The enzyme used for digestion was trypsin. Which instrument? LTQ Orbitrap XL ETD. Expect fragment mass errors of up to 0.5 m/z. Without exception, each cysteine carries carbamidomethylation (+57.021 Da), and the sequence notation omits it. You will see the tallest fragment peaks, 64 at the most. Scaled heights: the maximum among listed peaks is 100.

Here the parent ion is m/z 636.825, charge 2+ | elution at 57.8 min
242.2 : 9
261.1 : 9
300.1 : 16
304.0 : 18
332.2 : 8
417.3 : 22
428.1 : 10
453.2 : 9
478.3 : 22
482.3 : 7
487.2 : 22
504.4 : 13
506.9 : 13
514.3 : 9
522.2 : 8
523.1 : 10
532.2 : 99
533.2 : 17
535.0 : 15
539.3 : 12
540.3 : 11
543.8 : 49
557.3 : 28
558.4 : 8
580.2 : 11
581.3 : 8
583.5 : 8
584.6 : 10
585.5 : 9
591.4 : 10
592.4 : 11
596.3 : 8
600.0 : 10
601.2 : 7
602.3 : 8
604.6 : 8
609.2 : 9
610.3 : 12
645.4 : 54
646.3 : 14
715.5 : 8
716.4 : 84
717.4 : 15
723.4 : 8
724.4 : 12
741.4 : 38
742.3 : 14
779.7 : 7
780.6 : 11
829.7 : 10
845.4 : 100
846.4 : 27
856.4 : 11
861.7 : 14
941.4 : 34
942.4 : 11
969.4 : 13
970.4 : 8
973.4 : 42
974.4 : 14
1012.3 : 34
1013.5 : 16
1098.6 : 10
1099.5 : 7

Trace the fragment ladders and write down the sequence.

The precursor at m/z 636.825, charge 2+, has a neutral mass of 1271.635 Da.

The y ions, taken from the C-terminus, build up from water plus a proton (19.018):
y2 304.0: +285.0 = tentatively E + R, or V + W, order unknown
y3 417.3: +113.3 = L/I
y4 532.2: +114.9 = D
y5 645.4: +113.2 = L/I
y6 716.4: +71.0 = A
y7 845.4: +129.0 = E
y8 973.4: +128.0 = K/Q
How far from the last y ion to MH+? 299.2 = tentatively L/I + W, order unknown

b series, N-terminal end first, starting from the mass of a proton (1.007):
b? 300.1: +299.1 = tentatively L/I + W, order unknown
b? 428.1: +128.0 = K/Q
b? 557.3: +129.2 = E
b? 741.4: +184.1 = tentatively A + L/I, or P + S, order unknown
b? 856.4: +115.0 = D
b? 969.4: +113.0 = L/I
b? 1098.6: +129.2 = E
From the last b ion to the whole peptide (MH+ - H2O): 156.0 = R

Combined: <299.1>(K/Q)EALDLER. These steps give only the mass of each gap. L = Leu or Ile.

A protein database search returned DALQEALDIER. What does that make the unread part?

Gap 299.1 -> DAL (299.148)
Calculated mass 1271.636 Da; observed 1271.635 Da.

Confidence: 99%
Fragment matches: 304.0 y2 +ER; 417.3 y3 +I; 532.2 y4 +D; 645.4 y5 +L; 716.4 y6 +A; 845.4 y7 +E; 973.4 y8 +Q; 487.2 y8++; 543.8 y9++ +L; 300.1 b3 +DAL; 428.1 b4 +Q; 557.3 b5 +E; 741.4 b7 +AL; 856.4 b8 +D; 969.4 b9 +I; 1098.6 b10 +E; 539.3 b5-H2O; 610.3 b6-H2O; 723.4 b7-H2O; 724.4 b7-NH3; 533.2 y4 isotope; 558.4 b5 isotope; 646.3 y5 isotope; 717.4 y6 isotope; 742.3 b7 isotope; 846.4 y7 isotope; 970.4 b9 isotope; 974.4 y8 isotope; 1099.5 b10 isotope